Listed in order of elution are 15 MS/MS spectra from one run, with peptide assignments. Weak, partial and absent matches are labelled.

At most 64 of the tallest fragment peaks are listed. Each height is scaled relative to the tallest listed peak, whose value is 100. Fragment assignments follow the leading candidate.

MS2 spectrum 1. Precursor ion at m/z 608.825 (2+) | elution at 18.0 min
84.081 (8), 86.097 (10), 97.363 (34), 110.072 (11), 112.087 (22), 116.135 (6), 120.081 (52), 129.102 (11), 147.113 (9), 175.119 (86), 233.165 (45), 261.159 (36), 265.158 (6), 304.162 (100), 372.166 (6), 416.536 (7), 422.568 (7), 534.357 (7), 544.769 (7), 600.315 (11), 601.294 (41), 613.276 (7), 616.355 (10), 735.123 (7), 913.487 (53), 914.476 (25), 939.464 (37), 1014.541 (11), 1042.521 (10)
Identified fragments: imm(L/I) 86.097; imm(R-NH3) 112.087; imm(F) 120.081; y1 175.119; a2 233.165; b2 261.159; y2 304.162; parent-NH3(2+) 600.315; y5 601.294; b5 616.355; b8 913.487; y8-NH3 939.464; a9 1014.541; b9 1042.521
Candidates, best first:
- FLAQRPAEER, probability 90%

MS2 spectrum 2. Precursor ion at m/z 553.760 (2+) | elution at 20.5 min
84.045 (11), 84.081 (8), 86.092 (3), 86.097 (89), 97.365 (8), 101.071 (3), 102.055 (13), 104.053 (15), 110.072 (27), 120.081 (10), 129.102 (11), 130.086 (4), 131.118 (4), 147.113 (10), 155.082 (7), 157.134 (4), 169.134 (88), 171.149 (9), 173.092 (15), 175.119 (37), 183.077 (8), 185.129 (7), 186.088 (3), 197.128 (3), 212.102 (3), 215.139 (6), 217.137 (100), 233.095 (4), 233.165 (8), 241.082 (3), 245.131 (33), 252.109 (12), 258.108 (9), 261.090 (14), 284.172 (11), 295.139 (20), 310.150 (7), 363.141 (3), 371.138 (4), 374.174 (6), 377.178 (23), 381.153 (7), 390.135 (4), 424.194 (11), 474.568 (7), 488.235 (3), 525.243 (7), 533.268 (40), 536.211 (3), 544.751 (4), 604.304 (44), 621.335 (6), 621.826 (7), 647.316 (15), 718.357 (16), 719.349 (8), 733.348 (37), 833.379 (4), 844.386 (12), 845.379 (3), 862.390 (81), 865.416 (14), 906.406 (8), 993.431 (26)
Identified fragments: imm(E-H2O) 84.045; imm(L/I) 86.097; imm(E) 102.055; imm(M) 104.053; y1 175.119; a2 217.137; internal-ME-CO 233.095; b2 245.131; internal-EAG 258.108; internal-ME 261.090; b3 374.174; y3 377.178; internal-MEE 390.135; y5 533.268; parent-H2O(2+) 544.751; y6 604.304; y7 733.348; y8-H2O 844.386; y8 862.390; y9 993.431
Candidates, best first:
- LMEEAGVSDR, probability 99%

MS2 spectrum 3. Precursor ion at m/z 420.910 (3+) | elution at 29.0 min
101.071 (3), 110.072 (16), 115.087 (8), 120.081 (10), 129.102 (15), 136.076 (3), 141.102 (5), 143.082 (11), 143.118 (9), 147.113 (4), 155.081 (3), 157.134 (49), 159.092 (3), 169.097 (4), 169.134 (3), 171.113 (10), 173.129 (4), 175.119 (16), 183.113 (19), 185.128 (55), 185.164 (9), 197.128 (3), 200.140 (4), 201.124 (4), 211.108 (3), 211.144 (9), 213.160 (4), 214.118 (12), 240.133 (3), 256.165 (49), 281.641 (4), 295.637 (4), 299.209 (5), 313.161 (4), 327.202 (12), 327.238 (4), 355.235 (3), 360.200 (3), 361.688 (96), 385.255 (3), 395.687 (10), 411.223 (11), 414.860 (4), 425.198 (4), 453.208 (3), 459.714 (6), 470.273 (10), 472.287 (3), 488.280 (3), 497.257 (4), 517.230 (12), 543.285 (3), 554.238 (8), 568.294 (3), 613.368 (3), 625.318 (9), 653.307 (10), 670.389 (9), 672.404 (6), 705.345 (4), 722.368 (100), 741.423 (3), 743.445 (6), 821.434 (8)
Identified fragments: imm(Q) 101.071; imm(H) 110.072; internal-AA-CO 115.087; internal-AA 143.082; internal-PG 155.081; a2 157.134; internal-VP-CO 169.134; y1 175.119; b2 185.128; internal-LV-CO 185.164; internal-VP 197.128; internal-LV 213.160; internal-AAA 214.118; b3 256.165; a4 299.209; y6(2+) 313.161; b4 327.202; internal-AALV 355.235; y3 360.200; y7(2+) 361.688; y8(2+) 411.223; y4 497.257; y5 568.294; y6 625.318; y7-NH3 705.345; y7 722.368; y8 821.434
Candidates, best first:
- LAAALVPGAHGQR, probability 99%

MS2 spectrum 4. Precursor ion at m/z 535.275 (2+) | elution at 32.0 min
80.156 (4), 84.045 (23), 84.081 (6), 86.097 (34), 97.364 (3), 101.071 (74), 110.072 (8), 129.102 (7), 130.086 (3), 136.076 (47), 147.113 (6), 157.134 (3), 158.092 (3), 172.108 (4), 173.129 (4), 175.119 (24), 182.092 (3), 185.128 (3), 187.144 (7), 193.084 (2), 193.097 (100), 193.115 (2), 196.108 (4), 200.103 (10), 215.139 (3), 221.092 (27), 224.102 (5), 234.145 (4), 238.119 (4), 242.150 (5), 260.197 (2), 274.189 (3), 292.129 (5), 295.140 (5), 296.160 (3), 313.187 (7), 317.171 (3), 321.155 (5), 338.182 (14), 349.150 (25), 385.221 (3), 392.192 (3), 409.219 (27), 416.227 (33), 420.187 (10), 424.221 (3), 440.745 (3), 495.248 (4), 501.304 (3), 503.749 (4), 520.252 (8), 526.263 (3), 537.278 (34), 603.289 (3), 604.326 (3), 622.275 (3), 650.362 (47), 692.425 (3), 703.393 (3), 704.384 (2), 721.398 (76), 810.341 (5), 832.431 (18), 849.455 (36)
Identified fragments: imm(Q-NH3) 84.045; imm(L/I) 86.097; imm(Q) 101.071; imm(Y) 136.076; internal-AL-CO 157.134; y1-NH3 158.092; internal-QA-CO 172.108; y1 175.119; internal-AL 185.128; a2 193.097; internal-QA 200.103; b2 221.092; internal-LQ 242.150; internal-YQ 292.129; internal-QAL 313.187; y5-NH3(2+) 317.171; a3 321.155; y2 338.182; b3 349.150; y3-NH3 392.192; y3 409.219; b4 420.187; y4-NH3 520.252; y4 537.278; y5 650.362; y6 721.398; y7-NH3 832.431; y7 849.455
Candidates, best first:
- GYQALQAYR, probability 99%

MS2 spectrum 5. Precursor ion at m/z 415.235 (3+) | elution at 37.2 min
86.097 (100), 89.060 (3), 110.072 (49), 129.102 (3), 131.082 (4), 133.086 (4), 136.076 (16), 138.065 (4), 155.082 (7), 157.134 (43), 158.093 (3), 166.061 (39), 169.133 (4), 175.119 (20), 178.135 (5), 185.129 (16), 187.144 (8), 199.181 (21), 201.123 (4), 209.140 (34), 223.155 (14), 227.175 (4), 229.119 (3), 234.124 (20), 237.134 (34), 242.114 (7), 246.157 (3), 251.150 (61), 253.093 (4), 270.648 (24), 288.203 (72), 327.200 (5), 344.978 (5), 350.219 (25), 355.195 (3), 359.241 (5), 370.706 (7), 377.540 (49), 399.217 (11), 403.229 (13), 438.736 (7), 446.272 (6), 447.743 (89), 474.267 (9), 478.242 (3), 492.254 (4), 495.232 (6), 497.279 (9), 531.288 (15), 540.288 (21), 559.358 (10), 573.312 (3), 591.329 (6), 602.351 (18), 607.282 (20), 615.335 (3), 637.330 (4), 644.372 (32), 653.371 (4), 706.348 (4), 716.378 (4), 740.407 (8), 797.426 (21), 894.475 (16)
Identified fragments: imm(L/I) 86.097; imm(H) 110.072; internal-PG 155.082; y1-NH3 158.093; y1 175.119; internal-SL 201.123; internal-HV-CO 209.140; a2 223.155; internal-DI 229.119; internal-HV 237.134; internal-PGS 242.114; b2 251.150; internal-HD 253.093; y4(2+) 270.648; y2 288.203; b3 350.219; internal-PGSL 355.195; y6(2+) 370.706; y10(3+) 377.540; y7(2+) 399.217; y3 403.229; y8-H2O(2+) 438.736; y8(2+) 447.743; internal-PGSLH 492.254; y9(2+) 497.279; y4 540.288; b6-H2O 573.312; b6 591.329; internal-PGSLHD 607.282; y5 653.371; y6 740.407; y7 797.426; y8 894.475
Candidates, best first:
- IHVPGSLHDIR, probability 99%

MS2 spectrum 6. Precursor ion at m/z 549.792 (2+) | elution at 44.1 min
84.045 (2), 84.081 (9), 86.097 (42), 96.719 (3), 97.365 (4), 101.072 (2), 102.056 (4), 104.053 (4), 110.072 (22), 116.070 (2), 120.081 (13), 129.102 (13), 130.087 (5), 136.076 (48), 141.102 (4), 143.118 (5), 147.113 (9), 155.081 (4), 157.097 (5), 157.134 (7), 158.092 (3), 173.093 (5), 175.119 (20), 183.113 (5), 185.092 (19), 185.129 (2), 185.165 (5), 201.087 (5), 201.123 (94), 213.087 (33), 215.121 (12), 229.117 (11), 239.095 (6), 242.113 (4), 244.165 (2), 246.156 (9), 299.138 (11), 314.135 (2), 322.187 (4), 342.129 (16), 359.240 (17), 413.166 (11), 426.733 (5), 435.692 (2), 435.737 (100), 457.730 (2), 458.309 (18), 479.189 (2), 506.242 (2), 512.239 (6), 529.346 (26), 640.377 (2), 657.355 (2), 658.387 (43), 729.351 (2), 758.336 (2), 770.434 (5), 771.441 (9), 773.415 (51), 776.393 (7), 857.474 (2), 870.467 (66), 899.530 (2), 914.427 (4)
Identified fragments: imm(E-H2O) 84.045; imm(L/I) 86.097; imm(E) 102.056; internal-IA-CO 157.134; y1-NH3 158.092; internal-EA-CO 173.093; y1 175.119; internal-PD-CO 185.092; internal-IA 185.129; internal-EA 201.087; a2 201.123; internal-PD 213.087; b2 229.117; y2 246.156; internal-PDE 342.129; y3 359.240; internal-PDEA 413.166; y8-H2O(2+) 426.733; y8(2+) 435.737; y4 458.309; internal-PDEAV 512.239; y5 529.346; y6-H2O 640.377; y6 658.387; y7 773.415; y8 870.467
Candidates, best first:
- DLPDEAVIAR, probability 99%

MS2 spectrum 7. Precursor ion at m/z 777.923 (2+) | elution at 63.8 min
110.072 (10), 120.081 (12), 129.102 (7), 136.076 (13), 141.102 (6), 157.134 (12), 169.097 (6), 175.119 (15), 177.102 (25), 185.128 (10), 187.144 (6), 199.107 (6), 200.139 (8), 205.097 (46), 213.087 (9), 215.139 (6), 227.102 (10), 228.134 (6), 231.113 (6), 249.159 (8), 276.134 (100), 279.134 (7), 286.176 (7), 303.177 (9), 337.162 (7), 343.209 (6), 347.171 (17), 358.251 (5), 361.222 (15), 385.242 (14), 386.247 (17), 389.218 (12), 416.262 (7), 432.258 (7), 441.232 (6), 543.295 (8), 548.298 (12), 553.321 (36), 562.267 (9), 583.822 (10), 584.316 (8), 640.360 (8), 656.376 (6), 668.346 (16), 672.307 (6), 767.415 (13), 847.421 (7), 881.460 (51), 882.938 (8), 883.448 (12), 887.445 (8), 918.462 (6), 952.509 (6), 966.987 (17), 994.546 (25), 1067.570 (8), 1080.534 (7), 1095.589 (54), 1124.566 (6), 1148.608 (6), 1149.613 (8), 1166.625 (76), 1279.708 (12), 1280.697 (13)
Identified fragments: imm(H) 110.072; imm(F) 120.081; internal-AI-CO 157.134; y1 175.119; a2 177.102; internal-AI 185.128; internal-TI-CO 187.144; internal-IN-CO 200.139; b2 205.097; internal-TI 215.139; internal-IN 228.134; b3 276.134; internal-IAT 286.176; y2 303.177; a4 361.222; b4 389.218; y3 416.262; y7(2+) 441.232; b6-H2O 543.295; y9(2+) 548.298; y4 553.321; y10(2+) 583.822; y11(2+) 640.360; b7-H2O 656.376; y5 668.346; y6 767.415; y7 881.460; y8 994.546; y9 1095.589; y10-H2O 1148.608; y10-NH3 1149.613; y10 1166.625; y11 1279.708
Candidates, best first:
- GFAIATINVDHLQR, probability 99%

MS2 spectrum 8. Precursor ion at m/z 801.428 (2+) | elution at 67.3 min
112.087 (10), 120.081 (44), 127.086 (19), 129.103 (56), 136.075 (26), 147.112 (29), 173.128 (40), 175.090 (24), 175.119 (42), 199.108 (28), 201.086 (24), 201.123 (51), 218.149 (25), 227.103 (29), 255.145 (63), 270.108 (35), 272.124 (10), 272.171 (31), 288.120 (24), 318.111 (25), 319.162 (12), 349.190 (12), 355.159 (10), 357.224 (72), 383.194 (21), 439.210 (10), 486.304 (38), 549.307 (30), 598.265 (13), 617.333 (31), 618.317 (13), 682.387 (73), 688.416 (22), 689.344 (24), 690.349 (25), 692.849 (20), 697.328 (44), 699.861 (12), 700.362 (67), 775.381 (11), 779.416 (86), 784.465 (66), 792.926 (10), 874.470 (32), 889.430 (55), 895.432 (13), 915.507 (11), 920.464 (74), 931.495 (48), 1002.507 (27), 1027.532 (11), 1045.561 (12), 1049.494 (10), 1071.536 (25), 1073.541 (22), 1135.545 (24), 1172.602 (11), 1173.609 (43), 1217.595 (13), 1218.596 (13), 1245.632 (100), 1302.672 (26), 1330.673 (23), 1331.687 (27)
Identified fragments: imm(R-NH3) 112.087; imm(F) 120.081; a2 173.128; y1 175.119; b2 201.123; y2-NH3 255.145; y2 272.171; b3 357.224; b6 682.387; y6 688.416; y12-NH3(2+) 692.849; y8 920.464; b11 1217.595; b11 isotope 1218.596; y11 1245.632; b12 1330.673; b12 isotope 1331.687
Candidates, best first:
- TVRPIDCEVGFLPR, probability 90%
Further peaks fit a co-eluting peptide: VPTDHFPTVSGEGM[Oxidation]GPDLSLMAK (3+, m/z 801.38): y1 147.112; y2 218.149; y3 349.190; y5 549.307; b6 697.328; y8 874.470; b8 895.432; y9 931.495; y11 1135.545

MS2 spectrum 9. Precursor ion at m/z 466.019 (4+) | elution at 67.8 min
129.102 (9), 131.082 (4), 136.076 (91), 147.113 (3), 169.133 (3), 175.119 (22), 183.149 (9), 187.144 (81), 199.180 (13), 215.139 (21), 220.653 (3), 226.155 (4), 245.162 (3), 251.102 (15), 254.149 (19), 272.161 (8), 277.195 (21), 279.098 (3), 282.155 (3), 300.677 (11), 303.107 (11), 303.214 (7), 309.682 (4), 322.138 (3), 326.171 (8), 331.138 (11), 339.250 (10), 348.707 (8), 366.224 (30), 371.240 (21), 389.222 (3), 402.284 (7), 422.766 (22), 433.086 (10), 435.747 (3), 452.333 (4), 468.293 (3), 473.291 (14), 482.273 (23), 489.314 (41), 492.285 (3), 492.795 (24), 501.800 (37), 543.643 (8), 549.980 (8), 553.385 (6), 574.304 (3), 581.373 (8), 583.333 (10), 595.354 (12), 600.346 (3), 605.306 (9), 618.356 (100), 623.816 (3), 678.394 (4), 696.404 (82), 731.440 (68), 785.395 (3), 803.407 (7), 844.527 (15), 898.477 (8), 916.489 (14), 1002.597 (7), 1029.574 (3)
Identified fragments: imm(Y) 136.076; y1 175.119; a2 187.144; b2 215.139; y4(2+) 245.162; internal-DY-CO 251.102; internal-GTL-H2O 254.149; internal-GTL 272.161; internal-DY 279.098; y5-H2O(2+) 300.677; y2 303.214; y5(2+) 309.682; internal-YGT 322.138; internal-PID 326.171; b6(2+) 348.707; y6(2+) 366.224; b3 371.240; y10(3+) 389.222; y3 402.284; y7(2+) 422.766; b4 468.293; y8(2+) 473.291; internal-RPID 482.273; y4 489.314; y9-H2O(2+) 492.795; y9(2+) 501.800; a5 553.385; b5 581.373; y10(2+) 583.333; y5-H2O 600.346; y5 618.356; b6-H2O 678.394; b6 696.404; y6 731.440; y7 844.527; b8-H2O 898.477; b8 916.489; y9 1002.597
Candidates, best first:
- TLRPIDYGTLIESVKR, probability 99%

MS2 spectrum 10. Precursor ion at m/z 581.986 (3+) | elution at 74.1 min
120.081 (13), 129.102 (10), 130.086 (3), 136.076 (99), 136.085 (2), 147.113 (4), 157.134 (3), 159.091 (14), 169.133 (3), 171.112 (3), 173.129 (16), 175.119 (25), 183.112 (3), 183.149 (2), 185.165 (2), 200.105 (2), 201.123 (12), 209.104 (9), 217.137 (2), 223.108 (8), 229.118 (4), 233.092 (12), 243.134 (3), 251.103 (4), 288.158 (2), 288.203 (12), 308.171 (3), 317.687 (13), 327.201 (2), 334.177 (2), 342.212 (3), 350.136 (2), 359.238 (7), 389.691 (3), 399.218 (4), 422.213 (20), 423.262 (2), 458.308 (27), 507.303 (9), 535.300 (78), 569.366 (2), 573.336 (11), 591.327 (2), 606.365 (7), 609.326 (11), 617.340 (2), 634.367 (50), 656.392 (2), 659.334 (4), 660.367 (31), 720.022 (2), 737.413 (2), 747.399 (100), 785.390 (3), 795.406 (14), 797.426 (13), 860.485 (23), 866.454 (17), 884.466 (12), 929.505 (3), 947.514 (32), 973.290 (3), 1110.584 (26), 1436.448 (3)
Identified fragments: imm(Y) 136.076; internal-AV 171.112; internal-SI-CO 173.129; y1 175.119; internal-SI-H2O 183.112; internal-SI 201.123; b2 209.104; internal-YS-CO 223.108; internal-YS-H2O 233.092; internal-YS 251.103; internal-SIS 288.158; y2 288.203; b3 308.171; b6(2+) 317.687; internal-VNL 327.201; y3-NH3 342.212; y3 359.238; b7(2+) 399.218; b4 422.213; y4 458.308; a5 507.303; b5 535.300; y5 573.336; b6-NH3 617.340; b6 634.367; y6 660.367; y7 747.399; b7 797.426; y8 860.485; b8-H2O 866.454; b8 884.466; y9-H2O 929.505; y9 947.514; y10 1110.584
Candidates, best first:
- HAVNLVYSISSDVAIR, probability 99%

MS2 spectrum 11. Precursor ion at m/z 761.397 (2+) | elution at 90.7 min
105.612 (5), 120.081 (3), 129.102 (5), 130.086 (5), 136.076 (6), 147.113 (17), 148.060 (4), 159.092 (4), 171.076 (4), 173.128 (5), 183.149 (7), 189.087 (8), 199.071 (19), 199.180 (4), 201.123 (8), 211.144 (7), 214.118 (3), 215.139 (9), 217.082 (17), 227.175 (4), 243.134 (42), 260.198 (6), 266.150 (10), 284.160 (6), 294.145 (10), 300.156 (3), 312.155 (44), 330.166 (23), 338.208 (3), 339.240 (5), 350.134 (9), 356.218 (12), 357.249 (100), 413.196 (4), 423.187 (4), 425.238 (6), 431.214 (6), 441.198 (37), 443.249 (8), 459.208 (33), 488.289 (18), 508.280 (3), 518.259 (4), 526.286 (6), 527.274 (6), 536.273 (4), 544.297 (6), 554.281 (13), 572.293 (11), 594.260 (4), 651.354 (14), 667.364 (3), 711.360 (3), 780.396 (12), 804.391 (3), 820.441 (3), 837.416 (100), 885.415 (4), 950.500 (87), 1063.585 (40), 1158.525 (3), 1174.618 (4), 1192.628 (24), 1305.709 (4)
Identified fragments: y1-H2O 129.102; y1-NH3 130.086; imm(Y) 136.076; y1 147.113; internal-SL-CO 173.128; internal-PL-CO 183.149; a2 189.087; b2-H2O 199.071; internal-IL-CO 199.180; internal-SL 201.123; internal-PL 211.144; internal-LE-CO 215.139; b2 217.082; internal-IL 227.175; internal-LE 243.134; y2 260.198; internal-LGE 300.156; b3-H2O 312.155; b3 330.166; internal-LEI-H2O 338.208; y3-H2O 339.240; internal-GEY 350.134; internal-LEI 356.218; y3 357.249; a4 431.214; b4-H2O 441.198; internal-SLEI 443.249; b4 459.208; y4 488.289; a5 544.297; b5-H2O 554.281; b5 572.293; y5 651.354; b6-H2O 667.364; y6 780.396; y7 837.416; y8 950.500; y9 1063.585; y10-H2O 1174.618; y10 1192.628; y11 1305.709
Candidates, best first:
- ESLEILGEYMPLK, probability 99%

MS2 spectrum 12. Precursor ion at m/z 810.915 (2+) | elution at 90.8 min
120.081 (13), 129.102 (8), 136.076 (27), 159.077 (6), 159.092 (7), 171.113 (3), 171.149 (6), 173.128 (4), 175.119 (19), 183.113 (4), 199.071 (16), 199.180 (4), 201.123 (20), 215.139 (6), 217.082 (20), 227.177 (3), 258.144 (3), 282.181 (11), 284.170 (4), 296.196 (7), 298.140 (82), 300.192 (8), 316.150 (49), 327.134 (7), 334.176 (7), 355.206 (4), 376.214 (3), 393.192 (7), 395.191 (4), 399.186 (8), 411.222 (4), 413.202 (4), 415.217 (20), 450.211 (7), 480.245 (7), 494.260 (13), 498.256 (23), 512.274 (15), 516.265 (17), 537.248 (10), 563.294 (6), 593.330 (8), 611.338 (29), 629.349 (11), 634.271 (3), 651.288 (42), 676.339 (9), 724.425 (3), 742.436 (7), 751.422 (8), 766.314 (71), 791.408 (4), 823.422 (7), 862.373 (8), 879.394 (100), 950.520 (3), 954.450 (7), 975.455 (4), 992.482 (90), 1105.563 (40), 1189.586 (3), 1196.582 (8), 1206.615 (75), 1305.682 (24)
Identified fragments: internal-TV-CO 173.128; y1 175.119; internal-TV-H2O 183.113; b2-H2O 199.071; internal-LL-CO 199.180; internal-TV 201.123; internal-TL 215.139; b2 217.082; internal-LL 227.177; internal-TVV-H2O 282.181; b3-H2O 298.140; internal-TVV 300.192; b3 316.150; y3 393.192; b4 415.217; y4 450.211; b5-H2O 498.256; b5 516.265; y5 537.248; b6-H2O 611.338; b6 629.349; y6 651.288; b7-H2O 724.425; b7 742.436; y7 766.314; y8-NH3 862.373; y8 879.394; y9-NH3 975.455; y9 992.482; y10 1105.563; y11-NH3 1189.586; y11 1206.615; y12 1305.682
Candidates, best first:
- DTVVTLLLDNSGSMR, probability 70%
- DTVVTLLIDNSGSMR, probability 30%

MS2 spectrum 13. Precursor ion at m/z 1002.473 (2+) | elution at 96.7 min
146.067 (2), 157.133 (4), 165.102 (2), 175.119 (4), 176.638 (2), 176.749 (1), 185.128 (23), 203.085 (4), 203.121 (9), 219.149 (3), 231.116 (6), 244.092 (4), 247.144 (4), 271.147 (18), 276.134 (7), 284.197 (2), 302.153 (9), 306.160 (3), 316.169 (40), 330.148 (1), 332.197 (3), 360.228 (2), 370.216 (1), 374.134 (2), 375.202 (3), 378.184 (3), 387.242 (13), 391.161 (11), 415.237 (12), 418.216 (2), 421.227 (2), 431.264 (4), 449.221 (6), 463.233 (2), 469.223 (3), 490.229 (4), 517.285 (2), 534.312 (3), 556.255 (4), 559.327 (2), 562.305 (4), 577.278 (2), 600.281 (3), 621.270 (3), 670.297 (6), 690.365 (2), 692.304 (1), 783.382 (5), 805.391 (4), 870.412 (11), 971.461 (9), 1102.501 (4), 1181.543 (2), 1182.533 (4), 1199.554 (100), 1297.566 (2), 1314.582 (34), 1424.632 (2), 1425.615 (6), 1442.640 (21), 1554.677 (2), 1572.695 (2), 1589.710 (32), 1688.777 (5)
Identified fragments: a2 157.133; y1 175.119; b2 185.128; internal-AM 203.085; internal-MV-CO 203.121; internal-VF-CO 219.149; internal-MV 231.116; internal-QD 244.092; internal-VF 247.144; internal-FQ 276.134; internal-AMV 302.153; y2 306.160; b3 316.169; internal-PMT 330.148; internal-VFQ 375.202; internal-MVF 378.184; a4 387.242; internal-FQD 391.161; b4 415.237; internal-AMVF 449.221; y3 469.223; internal-VFQD 490.229; a5 534.312; y4 556.255; b5 562.305; y10(2+) 600.281; y5 670.297; b6 690.365; y6 783.382; b7 805.391; y7 870.412; y8 971.461; y9 1102.501; y10-H2O 1181.543; y10-NH3 1182.533; y10 1199.554; y11 1314.582; y12-H2O 1424.632; y12-NH3 1425.615; y12 1442.640; y13-NH3 1572.695; y13 1589.710; y14 1688.777
Candidates, best first:
- IAMVFQDPMTSLNSYMR, probability 99%

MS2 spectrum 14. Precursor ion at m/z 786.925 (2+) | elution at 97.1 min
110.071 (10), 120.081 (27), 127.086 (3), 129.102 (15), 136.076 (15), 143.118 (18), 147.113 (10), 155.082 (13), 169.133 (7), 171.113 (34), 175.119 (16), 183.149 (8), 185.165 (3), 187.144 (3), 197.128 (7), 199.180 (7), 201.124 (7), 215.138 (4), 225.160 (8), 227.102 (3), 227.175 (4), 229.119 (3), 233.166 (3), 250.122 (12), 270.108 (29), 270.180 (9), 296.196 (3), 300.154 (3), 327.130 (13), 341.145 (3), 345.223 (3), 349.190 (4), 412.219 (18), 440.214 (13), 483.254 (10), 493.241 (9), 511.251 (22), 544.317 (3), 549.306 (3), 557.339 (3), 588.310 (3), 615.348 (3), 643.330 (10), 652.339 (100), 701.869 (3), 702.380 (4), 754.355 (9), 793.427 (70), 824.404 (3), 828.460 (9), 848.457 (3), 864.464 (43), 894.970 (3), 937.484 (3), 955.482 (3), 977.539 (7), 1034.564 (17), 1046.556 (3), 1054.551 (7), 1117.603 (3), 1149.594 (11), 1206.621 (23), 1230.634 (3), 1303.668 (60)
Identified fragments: imm(F) 120.081; internal-PG-CO 127.086; y1-H2O 129.102; a2 143.118; y1 147.113; internal-PG 155.082; internal-VP-CO 169.133; b2 171.113; internal-VP 197.128; internal-SL 201.124; y2 250.122; internal-PGD 270.108; b3 270.180; internal-PGDG 327.130; y3 349.190; internal-PGDGL 440.214; internal-PGDGLA 511.251; y5 549.306; y13-H2O(2+) 643.330; y13(2+) 652.339; y14(2+) 701.869; y7 793.427; y8 864.464; y9 977.539; y10 1034.564; y11 1149.594; y12 1206.621; y13 1303.668
Candidates, best first:
- GLVPGDGLAPFSLVCK, probability 90%
Further peaks fit a co-eluting peptide: LLLDAFAGVDLAPTR (2+, m/z 786.44): y1 175.119; b2 227.175; y5 557.339; y8 828.460; y10 1046.556; y11 1117.603

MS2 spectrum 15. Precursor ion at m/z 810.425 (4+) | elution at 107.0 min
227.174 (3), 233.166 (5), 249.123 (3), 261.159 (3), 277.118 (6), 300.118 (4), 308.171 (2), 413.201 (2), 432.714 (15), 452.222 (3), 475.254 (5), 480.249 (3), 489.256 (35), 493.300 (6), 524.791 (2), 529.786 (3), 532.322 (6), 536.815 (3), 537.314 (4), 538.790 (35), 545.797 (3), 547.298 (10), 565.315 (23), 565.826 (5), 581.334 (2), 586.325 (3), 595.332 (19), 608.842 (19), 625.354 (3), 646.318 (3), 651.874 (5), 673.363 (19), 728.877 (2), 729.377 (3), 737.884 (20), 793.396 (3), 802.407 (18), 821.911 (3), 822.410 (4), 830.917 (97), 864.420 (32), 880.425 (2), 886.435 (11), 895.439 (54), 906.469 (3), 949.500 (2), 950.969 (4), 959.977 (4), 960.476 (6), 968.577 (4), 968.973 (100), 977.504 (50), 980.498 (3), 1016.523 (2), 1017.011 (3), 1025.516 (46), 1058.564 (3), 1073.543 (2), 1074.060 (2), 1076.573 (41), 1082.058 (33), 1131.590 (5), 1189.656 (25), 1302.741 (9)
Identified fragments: internal-LL 227.174; internal-LF-CO 233.166; internal-FE-CO 249.123; internal-LF 261.159; internal-FE 277.118; internal-PSD 300.118; b3 308.171; internal-LPSD 413.201; b9(2+) 432.714; b5 452.222; b10-H2O(2+) 480.249; b10(2+) 489.256; y8(2+) 493.300; b11-H2O(2+) 529.786; y4 532.322; y9(2+) 536.815; y9(2+) isotope 537.314; b11(2+) 538.790; b6-H2O 547.298; b12-H2O(2+) 586.325; b12(2+) 595.332; y11(2+) 608.842; internal-PSDLVL 625.354; y17(3+) 646.318; b13(2+) 651.874; y12(2+) 673.363; y13-H2O(2+) 728.877; y13-NH3(2+) 729.377; y13(2+) 737.884; y14-H2O(2+) 793.396; y14(2+) 802.407; y15-H2O(2+) 821.911; y15-NH3(2+) 822.410; y15(2+) 830.917; b9 864.420; y16-H2O(2+) 886.435; y16(2+) 895.439; y17(2+) 968.973; b10 977.504; y18-NH3(2+) 1017.011; y18(2+) 1025.516; b11-H2O 1058.564; y19-NH3(2+) 1073.543; b11 1076.573; y19(2+) 1082.058; y20(2+) 1131.590; b12 1189.656; b13 1302.741
Candidates, best first:
- AVHGSLPSDLVLLFEGEEESGSPSLRPFLR, probability 99%

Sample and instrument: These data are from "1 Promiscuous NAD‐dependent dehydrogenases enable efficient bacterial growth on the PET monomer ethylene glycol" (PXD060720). The sample is from Paracoccus denitrificans SD1. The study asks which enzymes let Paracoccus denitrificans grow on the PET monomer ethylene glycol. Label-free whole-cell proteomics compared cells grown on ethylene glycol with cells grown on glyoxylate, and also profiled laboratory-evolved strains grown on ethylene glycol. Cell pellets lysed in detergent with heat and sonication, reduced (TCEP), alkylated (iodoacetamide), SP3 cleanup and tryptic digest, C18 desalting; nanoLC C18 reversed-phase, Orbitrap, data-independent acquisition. Experimental condition: material: cells. Enzyme used for proteolysis: trypsin. Instrument = Orbitrap Exploris 480; fragmentation = HCD.